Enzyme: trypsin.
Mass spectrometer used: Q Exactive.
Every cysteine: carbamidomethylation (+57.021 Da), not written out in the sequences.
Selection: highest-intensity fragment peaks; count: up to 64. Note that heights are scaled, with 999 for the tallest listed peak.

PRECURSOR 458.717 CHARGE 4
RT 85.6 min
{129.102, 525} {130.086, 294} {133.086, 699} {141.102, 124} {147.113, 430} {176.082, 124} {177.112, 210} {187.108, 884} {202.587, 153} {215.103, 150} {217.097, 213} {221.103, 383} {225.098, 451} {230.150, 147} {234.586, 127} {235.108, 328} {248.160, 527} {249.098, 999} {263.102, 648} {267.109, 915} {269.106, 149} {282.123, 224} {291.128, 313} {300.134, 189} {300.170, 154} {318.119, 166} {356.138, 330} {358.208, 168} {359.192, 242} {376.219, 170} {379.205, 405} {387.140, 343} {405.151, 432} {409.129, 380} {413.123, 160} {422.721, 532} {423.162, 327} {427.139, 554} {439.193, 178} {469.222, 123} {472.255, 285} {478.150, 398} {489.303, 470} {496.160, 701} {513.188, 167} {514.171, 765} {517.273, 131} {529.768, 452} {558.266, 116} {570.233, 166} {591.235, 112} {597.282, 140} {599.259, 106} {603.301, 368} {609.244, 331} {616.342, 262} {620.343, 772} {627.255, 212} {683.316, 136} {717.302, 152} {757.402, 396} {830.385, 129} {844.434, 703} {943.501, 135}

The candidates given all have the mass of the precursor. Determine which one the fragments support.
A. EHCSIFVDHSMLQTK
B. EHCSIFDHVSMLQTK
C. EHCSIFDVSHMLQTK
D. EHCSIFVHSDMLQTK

C, that is, EHCSIFDVSHMLQTK. Series b and y, matched ions: 13 for A, 13 for B, 17 for C and 11 for D.

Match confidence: 99%
Matched peaks: 147.11 is y1, 248.16 is y2, 376.22 is y3, 489.30 is y4, 620.34 is y5, 757.40 is y6, 379.21 is y6 2+, 844.43 is y7, 422.72 is y7 2+, 943.50 is y8, 472.26 is y8 2+, 529.77 is y9 2+, 603.30 is y10 2+, 267.11 is b2, 427.14 is b3, 514.17 is b4, 627.26 is b5, 129.10 is y1-H2O, 130.09 is y1-NH3, 230.15 is y2-H2O, 358.21 is y3-H2O, 359.19 is y3-NH3, 249.10 is b2-H2O, 409.13 is b3-H2O, 496.16 is b4-H2O, 609.24 is b5-H2O, 599.26 is a5, 187.11 is int(VS), 215.10 is int(DV), 225.10 is int(SH), 235.11 is int(FD-CO), 263.10 is int(FD), 269.11 is int(HM), 356.14 is int(SHM), 439.19 is int(DVSH), 469.22 is int(SHML)